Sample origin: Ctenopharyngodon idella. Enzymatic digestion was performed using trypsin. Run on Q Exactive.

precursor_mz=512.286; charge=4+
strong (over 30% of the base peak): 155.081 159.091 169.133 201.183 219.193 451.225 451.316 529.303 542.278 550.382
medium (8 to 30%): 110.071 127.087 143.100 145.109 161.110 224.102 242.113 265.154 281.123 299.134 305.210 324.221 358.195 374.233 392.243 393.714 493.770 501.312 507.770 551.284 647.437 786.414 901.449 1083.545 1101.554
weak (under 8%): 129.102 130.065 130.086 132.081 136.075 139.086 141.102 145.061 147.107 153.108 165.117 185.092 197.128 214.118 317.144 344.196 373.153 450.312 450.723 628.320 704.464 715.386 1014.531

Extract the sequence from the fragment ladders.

Precursor m/z 512.286, charge 4+, neutral mass 2045.115 Da.

y series from the C-terminal end, starting value H2O + H+ (19.018):
y1 451.316: +432.298 = K(+304.21)
y2 550.382: +99.066 = V
y3 647.437: +97.055 = P
y4 704.464: +57.027 = G
From the last y ion up to MH+: 1341.66 = a stretch that the mass alone does not identify

b ions in order from the N-terminus, measured from a proton (1.007):
b1 392.243: +391.236 = S with the terminal +304.21
b2 529.303: +137.060 = H
b3 715.386: +186.083 = W
b4 786.414: +71.028 = A
b5 901.449: +115.035 = D
b6 1014.531: +113.082 = L/I
b7 1101.554: +87.023 = S

Across the two ladders, b 1101.554 to the complement of y 704.464: 241.11 = a stretch that the mass alone does not identify

What the steps support is (itraq8)-SHWADLS[241.11]GPVK(itraq8); they leave the rest open. Any L could be I.

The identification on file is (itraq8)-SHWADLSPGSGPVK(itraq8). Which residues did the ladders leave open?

241.11 = PGS (calculated 241.106)
Total: 2045.116 Da calculated, 2045.115 Da from the precursor.

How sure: 0.99
Annotated peaks: immonium H at 110.071 | internal PG-CO at 127.087 | internal GS at 145.061 | internal PG at 155.081 | immonium W at 159.091 | internal PV-CO at 169.133 | internal SP at 185.092 | internal PV at 197.128 | internal SPG-H2O at 224.102 | internal SPG at 242.113 | b2++ at 265.154 | internal PGSG at 299.134 | cleaved tag at 305.210 | y3++ at 324.221 | b3++ at 358.195 | b1 at 392.243 | b4++ at 393.714 | b5++ at 451.225 | y1 at 451.316 | a2 at 501.312 | b6++ at 507.770 | b2 at 529.303 | b7-H2O++ at 542.278 | y2 at 550.382 | b7++ at 551.284 | b9++ at 628.320 | y3 at 647.437 | y4 at 704.464 | b3 at 715.386 | b4 at 786.414 | b5 at 901.449 | b6 at 1014.531 | b7-H2O at 1083.545 | b7 at 1101.554